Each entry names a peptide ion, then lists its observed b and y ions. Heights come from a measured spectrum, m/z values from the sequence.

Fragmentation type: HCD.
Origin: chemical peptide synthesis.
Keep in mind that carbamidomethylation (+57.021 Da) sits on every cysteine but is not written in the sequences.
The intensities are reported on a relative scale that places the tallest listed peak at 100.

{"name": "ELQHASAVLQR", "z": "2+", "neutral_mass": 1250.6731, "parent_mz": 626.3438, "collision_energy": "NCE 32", "ms2": [[175.12, 14, "y1"], [243.13, 5, "b2"], [303.18, 5, "y2"], [371.19, 6, "b3"], [416.26, 11, "y3"], [441.25, 49, "y8²⁺"], [505.28, 6, "y9²⁺"], [508.25, 10, "b4"], [515.33, 11, "y4"], [561.82, 5, "y10²⁺"], [579.29, 8, "b5"], [586.37, 15, "y5"], [666.32, 3, "b6"], [673.40, 76, "y6"], [737.36, 3, "b7"], [744.44, 100, "y7"], [836.43, 5, "b8"], [881.50, 65, "y8"], [949.51, 2, "b9"], [1009.55, 13, "y9"], [1077.57, 1, "b10"]]}

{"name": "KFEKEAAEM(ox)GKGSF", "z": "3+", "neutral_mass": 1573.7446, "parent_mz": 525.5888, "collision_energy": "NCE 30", "ms2": [[166.09, 58, "y1"], [253.12, 17, "y2"], [310.14, 4, "y3"], [321.65, 5, "y6²⁺"], [367.20, 14, "b6²⁺"], [402.72, 7, "b7²⁺"], [405.21, 23, "b3"], [421.69, 6, "y8²⁺"], [467.24, 9, "b8²⁺"], [495.26, 48, "y5"], [540.76, 5, "b9²⁺"], [585.78, 21, "y11²⁺"], [642.29, 35, "y6"], [650.30, 31, "y12²⁺"], [661.82, 6, "b12²⁺"], [705.34, 9, "b13²⁺"], [723.83, 100, "y13²⁺"], [733.39, 10, "b6"], [771.33, 23, "y7"], [804.43, 9, "b7"], [842.37, 15, "y8"], [913.41, 12, "y9"], [933.47, 9, "b8"], [1042.45, 6, "y10"]]}

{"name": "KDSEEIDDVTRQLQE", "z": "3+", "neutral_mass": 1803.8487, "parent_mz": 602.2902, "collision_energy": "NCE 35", "ms2": [[148.06, 100, "y1"], [244.13, 14, "b2"], [276.12, 10, "y2"], [331.16, 3, "b3"], [460.20, 10, "b4"], [589.25, 52, "b5"], [644.80, 24, "b11²⁺"], [673.36, 10, "y5"], [702.33, 24, "b6"], [708.83, 55, "b12²⁺"], [765.38, 28, "b13²⁺"], [774.41, 48, "y6"], [817.36, 17, "b7"], [829.41, 14, "b14²⁺"], [873.48, 10, "y7"], [932.38, 45, "b8"], [988.51, 7, "y8"], [1031.45, 3, "b9"]]}

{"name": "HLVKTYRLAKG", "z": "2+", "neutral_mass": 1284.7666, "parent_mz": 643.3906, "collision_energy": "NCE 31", "ms2": [[204.13, 7, "y2"], [251.15, 100, "b2"], [350.22, 23, "b3"], [388.26, 3, "y4"], [468.78, 4, "y8²⁺"], [478.31, 3, "b4"], [541.83, 4, "b9²⁺"], [544.36, 3, "y5"], [574.86, 22, "y10²⁺"], [605.87, 30, "b10²⁺"], [707.42, 7, "y6"], [808.47, 24, "y7"], [936.56, 38, "y8"], [1011.61, 4, "b8"], [1035.63, 93, "y9"], [1082.65, 4, "b9"], [1148.71, 15, "y10"]]}

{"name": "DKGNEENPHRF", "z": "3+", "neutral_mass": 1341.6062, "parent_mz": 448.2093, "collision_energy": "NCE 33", "ms2": [[166.09, 71, "y1"], [230.13, 8, "y3²⁺"], [244.13, 11, "b2"], [278.65, 77, "y4²⁺"], [322.19, 21, "y2"], [335.67, 4, "y5²⁺"], [415.19, 8, "b4"], [459.25, 40, "y3"], [464.72, 5, "y7²⁺"], [544.24, 14, "b5"], [550.25, 30, "y9²⁺"], [556.30, 100, "y4"], [670.34, 21, "y5"], [673.28, 10, "b6"], [787.32, 5, "b7"], [799.38, 9, "y6"]]}

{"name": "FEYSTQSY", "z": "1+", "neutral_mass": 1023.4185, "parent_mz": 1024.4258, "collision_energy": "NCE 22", "ms2": [[182.08, 5, "y1"], [269.11, 3, "y2"], [277.12, 27, "b2"], [397.17, 47, "y3"], [440.18, 40, "b3"], [498.22, 41, "y4"], [527.21, 30, "b4"], [585.25, 39, "y5"], [628.26, 25, "b5"], [748.31, 64, "y6"], [756.32, 100, "b6"], [843.35, 74, "b7"], [877.36, 3, "y7"]]}

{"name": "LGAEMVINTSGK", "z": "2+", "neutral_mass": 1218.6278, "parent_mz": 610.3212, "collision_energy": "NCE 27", "ms2": [[171.11, 51, "b2"], [204.13, 7, "y2"], [242.15, 38, "b3"], [291.17, 11, "y3"], [371.19, 30, "b4"], [392.21, 15, "y4"], [425.23, 8, "y8²⁺"], [489.75, 1, "y9²⁺"], [502.23, 17, "b5"], [506.26, 43, "y5"], [525.27, 4, "y10²⁺"], [601.30, 28, "b6"], [619.34, 100, "y6"], [714.39, 5, "b7"], [718.41, 95, "y7"], [849.45, 100, "y8"], [978.49, 50, "y9"], [1049.53, 26, "y10"], [1106.55, 62, "y11"]]}

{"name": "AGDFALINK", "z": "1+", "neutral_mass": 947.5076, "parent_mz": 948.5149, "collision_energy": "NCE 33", "ms2": [[147.11, 11, "y1"], [244.09, 20, "b3"], [261.16, 48, "y2"], [374.24, 41, "y3"], [391.16, 34, "b4"], [462.20, 100, "b5"], [487.32, 28, "y4"], [558.36, 11, "y5"], [575.28, 80, "b6"], [688.37, 11, "b7"], [705.43, 9, "y6"], [802.41, 3, "b8"], [820.46, 2, "y7"]]}